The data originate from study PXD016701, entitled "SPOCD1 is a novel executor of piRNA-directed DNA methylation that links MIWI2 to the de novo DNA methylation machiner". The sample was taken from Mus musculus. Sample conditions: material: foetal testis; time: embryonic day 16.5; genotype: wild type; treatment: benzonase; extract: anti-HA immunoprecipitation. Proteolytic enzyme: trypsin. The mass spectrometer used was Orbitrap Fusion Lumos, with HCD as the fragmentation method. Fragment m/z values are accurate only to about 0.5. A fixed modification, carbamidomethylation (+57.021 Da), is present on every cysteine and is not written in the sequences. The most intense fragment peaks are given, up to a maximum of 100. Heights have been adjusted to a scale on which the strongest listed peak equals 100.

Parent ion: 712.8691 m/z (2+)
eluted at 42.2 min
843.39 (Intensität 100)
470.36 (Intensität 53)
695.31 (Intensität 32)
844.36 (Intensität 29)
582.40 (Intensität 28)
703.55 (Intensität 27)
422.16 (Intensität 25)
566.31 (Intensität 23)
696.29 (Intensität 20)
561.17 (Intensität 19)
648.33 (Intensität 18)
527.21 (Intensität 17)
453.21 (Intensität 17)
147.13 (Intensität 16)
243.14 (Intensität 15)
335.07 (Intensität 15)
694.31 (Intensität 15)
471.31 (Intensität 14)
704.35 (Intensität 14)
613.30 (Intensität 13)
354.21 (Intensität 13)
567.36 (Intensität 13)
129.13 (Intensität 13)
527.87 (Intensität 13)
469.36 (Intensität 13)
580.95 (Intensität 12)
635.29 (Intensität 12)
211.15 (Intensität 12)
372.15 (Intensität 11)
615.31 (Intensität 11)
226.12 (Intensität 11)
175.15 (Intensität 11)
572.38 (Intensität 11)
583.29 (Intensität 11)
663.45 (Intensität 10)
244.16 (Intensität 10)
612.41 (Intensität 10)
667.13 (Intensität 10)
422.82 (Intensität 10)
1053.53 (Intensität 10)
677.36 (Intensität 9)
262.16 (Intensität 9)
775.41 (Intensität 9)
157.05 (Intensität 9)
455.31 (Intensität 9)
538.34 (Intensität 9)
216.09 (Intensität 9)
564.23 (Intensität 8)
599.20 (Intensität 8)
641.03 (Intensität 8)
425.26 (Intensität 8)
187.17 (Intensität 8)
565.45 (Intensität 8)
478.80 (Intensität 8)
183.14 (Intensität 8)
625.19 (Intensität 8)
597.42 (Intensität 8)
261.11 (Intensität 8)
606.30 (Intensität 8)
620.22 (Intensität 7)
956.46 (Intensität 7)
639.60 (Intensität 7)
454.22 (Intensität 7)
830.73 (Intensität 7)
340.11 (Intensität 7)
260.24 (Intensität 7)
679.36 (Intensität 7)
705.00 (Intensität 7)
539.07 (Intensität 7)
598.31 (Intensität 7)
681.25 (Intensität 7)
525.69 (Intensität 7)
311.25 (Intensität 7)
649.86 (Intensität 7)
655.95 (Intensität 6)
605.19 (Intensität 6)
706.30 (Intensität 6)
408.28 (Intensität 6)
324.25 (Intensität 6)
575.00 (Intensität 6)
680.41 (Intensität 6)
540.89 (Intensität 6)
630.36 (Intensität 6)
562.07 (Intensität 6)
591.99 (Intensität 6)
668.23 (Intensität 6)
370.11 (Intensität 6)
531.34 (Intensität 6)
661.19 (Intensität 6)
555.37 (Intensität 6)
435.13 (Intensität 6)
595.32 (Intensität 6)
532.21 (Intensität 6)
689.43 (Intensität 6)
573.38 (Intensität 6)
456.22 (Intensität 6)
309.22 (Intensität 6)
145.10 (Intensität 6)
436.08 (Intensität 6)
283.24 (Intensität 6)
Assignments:
| m/z | ion |
|---|---|
| 175.15 | y1 |
| 335.07 | y2 |
| 561.17 | y4 |
| 689.43 | y5 |
| 843.39 | y7 |
| 422.16 | y7 2+ |
| 956.46 | y8 |
| 1053.53 | y9 |
| 527.21 | y9 2+ |
| 663.45 | y12 2+ |
| 157.05 | b2 |
| 372.15 | b4 |
| 469.36 | b5 |
| 582.40 | b6 |
| 679.36 | b7 |
| 226.12 | b3-H2O |
| 354.21 | b4-H2O |
| 564.23 | b6-H2O |
| 129.13 | a2 |
| 216.09 | a3 |
| 562.07 | y4 isotope |
| 583.29 | b6 isotope |
| 844.36 | y7 isotope |
Peptide call: VGSQPLPGKPECR
Est. probability: 0.99
Modifications: only the fixed ones; Elemental formula: C60H101N19O19S; Intensity explained: 34%; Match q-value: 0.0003; Taxon: Mus musculus; Precursor neutral mass: 1423.724 Da